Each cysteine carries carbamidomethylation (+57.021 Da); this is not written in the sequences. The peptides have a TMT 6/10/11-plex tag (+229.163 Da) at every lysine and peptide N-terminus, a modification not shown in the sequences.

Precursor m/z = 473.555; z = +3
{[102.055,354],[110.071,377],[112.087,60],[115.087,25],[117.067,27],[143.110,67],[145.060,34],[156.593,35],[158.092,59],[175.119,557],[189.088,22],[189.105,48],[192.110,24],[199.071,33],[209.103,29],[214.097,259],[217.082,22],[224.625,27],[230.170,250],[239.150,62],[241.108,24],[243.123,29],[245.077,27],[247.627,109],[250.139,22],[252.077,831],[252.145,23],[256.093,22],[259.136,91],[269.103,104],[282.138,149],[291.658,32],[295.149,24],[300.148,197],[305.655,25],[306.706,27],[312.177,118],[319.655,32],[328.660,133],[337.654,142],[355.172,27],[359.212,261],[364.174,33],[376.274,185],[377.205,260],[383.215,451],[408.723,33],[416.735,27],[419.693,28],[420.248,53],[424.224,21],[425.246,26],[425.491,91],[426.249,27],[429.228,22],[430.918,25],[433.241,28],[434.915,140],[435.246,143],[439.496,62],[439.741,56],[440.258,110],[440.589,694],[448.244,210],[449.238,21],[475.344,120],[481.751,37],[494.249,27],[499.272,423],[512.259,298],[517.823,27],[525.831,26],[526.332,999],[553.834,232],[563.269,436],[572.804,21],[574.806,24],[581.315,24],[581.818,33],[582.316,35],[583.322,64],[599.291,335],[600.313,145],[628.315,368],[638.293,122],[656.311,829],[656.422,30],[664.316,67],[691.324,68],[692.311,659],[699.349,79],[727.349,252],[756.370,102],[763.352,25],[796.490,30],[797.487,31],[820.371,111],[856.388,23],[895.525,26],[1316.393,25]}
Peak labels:
mz,ion
175.119,y1 +R
312.177,y2 +H
156.593,y2 2+
383.215,y3 +A
192.110,y3 2+
512.259,y4 +E
599.291,y5 +S
300.148,y5 2+
656.311,y6 +G
328.660,y6 2+
727.349,y7 +A
364.174,y7 2+
856.388,y8 +E
377.205,b1 +M(+15.99)
448.244,b2 +A
563.269,b3 +D
692.311,b4 +E
763.352,b5 +A
820.371,b6 +G
158.092,y1-NH3
295.149,y2-NH3
494.249,y4-H2O
247.627,y4-H2O 2+
319.655,y6-H2O 2+
355.172,y7-H2O 2+
419.693,y8-H2O 2+
499.272,b3-CH4SO
628.315,b4-CH4SO
699.349,b5-CH4SO
756.370,b6-CH4SO
420.248,a2
664.316,a4
117.067,int(GS-CO)
145.060,int(GS)
189.088,int(SE-CO)
199.071,int(SE-H2O)
209.103,int(AH)
217.082,int(SE)
245.077,int(DE)
102.055,imm E
110.071,imm H
112.087,imm R-NH3
230.170,whole tag
Candidate sequences: {"M(+15.99)ADEAGSEAHR": "99%"}
Modifications: oxidation on M1 | Intensity explained: 56% | Protein: Fibrinogen alpha chain (Fga, E9PV24) | Protein's organism: Mus musculus

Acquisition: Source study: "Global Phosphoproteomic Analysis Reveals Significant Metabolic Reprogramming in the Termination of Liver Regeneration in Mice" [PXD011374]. Species sampled: Mus musculus. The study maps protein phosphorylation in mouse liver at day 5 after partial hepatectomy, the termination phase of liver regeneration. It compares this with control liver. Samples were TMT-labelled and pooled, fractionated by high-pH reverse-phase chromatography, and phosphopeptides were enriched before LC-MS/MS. Conditions of this sample: material: liver; extract: phosphopeptides (IMAC enrichment). Proteins were proteolysed with trypsin. The spectra come from Q Exactive Plus, and fragmentation was by HCD.